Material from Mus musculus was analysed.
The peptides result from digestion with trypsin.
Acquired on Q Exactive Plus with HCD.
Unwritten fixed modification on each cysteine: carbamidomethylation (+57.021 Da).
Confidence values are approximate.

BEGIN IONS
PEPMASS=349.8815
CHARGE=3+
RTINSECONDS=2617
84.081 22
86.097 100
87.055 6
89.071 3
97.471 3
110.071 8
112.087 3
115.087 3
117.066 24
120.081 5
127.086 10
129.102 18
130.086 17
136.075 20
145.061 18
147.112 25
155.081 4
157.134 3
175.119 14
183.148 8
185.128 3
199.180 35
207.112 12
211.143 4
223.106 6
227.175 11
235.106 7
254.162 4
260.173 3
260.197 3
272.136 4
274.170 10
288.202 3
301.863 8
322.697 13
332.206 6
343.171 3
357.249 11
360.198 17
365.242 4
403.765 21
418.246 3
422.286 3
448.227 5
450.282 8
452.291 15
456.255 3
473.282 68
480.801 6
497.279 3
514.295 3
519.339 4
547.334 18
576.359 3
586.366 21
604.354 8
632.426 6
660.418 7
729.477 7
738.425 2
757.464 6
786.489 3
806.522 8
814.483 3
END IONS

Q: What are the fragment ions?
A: {"84.081": "imm K-NH3", "86.097": "imm L/I", "112.087": "imm R-NH3", "117.066": "a2", "129.102": "y1-H2O", "130.086": "y1-NH3", "145.061": "b2", "147.112": "y1", "260.197": "y2", "301.863": "y8 3+", "357.249": "y3", "403.765": "y7 2+", "450.282": "int PRPV", "452.291": "y8 2+", "480.801": "y9 2+", "547.334": "int PPRPV", "660.418": "int PRPVPL", "806.522": "y7"}

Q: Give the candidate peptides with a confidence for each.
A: SGPPRPVPLK [99%]